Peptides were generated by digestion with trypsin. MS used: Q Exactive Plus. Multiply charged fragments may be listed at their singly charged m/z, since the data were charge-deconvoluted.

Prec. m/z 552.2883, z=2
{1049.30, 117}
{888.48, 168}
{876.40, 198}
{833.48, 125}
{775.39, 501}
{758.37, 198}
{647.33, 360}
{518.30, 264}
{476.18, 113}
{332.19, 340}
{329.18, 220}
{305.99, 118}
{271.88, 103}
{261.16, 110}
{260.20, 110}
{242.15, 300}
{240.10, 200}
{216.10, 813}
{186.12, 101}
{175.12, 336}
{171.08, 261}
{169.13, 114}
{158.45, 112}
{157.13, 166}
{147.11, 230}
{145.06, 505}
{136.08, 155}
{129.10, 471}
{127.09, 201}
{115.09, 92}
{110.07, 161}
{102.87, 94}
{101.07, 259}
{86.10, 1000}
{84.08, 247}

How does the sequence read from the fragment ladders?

The uncharged mass of the precursor at m/z 552.2883 (2+) is 1102.562 Da.

y series | from C-terminus | start H2O + H+ (19.018):
y1 147.11: +128.09 = K
y2 261.16: +114.05 = N
y3 332.19: +71.03 = A
y5 518.30: +186.11 = a mass that would fit S + V
y6 647.33: +129.03 = E
y7 775.39: +128.06 = Q
y8 888.48: +113.09 = L/I
What remains between the final y ion and the whole peptide (MH+)? 215.09 = a mass that would fit N + T, or Q + S

In the b series, reading runs from the N-terminus and begins at a proton (1.007):
b2 145.06: +144.05 = a mass that would fit G + S
b3 216.10: +71.04 = A
b4 329.18: +113.08 = L/I

So far the sequence reads <144.05>ALQE<186.11>ANK, with masses in place of the unread parts. Read L as L or I.

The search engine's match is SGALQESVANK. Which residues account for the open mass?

SG weighs 144.053, for the gap of 144.05.
SV weighs 186.100, for the gap of 186.11.
The whole peptide comes to 1102.562 Da, against 1102.562 measured.

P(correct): 0.99
Marked peaks:
ion	m/z
imm. K-17	84.08
imm. L/I	86.10
imm. Q	101.07
y1-18	129.10
b2	145.06
y1	147.11
b3	216.10
internal-LQ	242.15
y2	261.16
b4	329.18
y3	332.19
y5	518.30
y6	647.33
y7-17	758.37
y7	775.39
y8	888.48